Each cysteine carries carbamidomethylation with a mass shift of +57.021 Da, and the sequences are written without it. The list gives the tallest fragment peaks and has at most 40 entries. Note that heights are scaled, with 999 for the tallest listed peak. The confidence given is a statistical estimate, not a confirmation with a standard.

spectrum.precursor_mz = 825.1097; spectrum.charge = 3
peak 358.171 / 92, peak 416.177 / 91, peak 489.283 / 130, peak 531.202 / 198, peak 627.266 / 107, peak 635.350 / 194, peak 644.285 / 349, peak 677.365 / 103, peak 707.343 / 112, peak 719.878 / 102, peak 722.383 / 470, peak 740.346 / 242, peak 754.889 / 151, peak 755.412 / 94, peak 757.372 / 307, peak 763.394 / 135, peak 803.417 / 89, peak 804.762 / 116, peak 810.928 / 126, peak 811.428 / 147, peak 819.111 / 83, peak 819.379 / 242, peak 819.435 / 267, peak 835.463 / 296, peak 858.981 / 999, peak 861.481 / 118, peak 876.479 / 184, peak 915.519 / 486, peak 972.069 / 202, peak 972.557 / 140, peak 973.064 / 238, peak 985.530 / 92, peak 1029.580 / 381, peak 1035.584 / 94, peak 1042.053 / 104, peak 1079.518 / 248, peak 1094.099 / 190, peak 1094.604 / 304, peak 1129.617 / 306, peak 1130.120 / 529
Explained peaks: 358.171 = y3-NH3; 416.177 = b4; 531.202 = b5; 627.266 = b6-NH3; 635.350 = y5; 644.285 = b6; 719.878 = b13++; 722.383 = y6; 740.346 = b7-NH3; 754.889 = b14-NH3++; 757.372 = b7; 763.394 = b14++; 810.928 = b15-H2O++; 811.428 = b15-NH3++; 819.111 = precursor-H2O+++; 819.435 = precursor-NH3+++; 835.463 = y7; 858.981 = y15++; 876.479 = b16++; 915.519 = y16++; 972.069 = y17++; 1029.580 = y18++; 1035.584 = y9; 1094.099 = y19++; 1094.604 = y19++ isotope; 1129.617 = y20++; 1130.120 = y20++ isotope
ID: TNAEDIIPIRDLSSILSFINNK 0.99
Chemical formula: C109H181N29O36; Precursor neutral mass: 2472.307 Da; Order taken from the database: T1-N2, P8-S13, F18-K22

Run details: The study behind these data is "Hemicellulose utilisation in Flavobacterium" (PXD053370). Origin (species): Flavobacterium sp. F52. The sample: strain: DSM2064 (UW101); material: whole cells; medium: minimal A medium with glucose. Digestion protease: trypsin. Spectra were acquired on Orbitrap Fusion.